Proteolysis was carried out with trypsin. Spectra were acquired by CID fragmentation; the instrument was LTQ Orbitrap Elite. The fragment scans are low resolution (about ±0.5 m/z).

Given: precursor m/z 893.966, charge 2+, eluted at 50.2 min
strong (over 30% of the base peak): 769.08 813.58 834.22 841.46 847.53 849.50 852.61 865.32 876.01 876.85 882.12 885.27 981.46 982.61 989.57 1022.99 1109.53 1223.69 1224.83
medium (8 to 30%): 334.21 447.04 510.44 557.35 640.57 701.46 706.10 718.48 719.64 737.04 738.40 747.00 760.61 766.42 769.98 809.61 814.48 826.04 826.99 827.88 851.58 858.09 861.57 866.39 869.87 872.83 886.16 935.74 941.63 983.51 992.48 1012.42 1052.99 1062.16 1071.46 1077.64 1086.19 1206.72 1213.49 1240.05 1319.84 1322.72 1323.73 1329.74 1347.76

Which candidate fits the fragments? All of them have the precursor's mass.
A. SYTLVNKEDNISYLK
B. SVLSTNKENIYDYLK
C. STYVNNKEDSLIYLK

A fits best.

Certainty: 99%
Fragment annotation: {"510.44": "y4", "852.61": "y7", "981.46": "y8", "1109.53": "y9", "1223.69": "y10", "1322.72": "y11", "718.48": "y12^2", "769.08": "y13^2", "334.21": "b3-18", "1347.76": "b12-17", "885.27": "p-18^2", "1224.83": "y10 isotope", "1323.73": "y11 isotope"}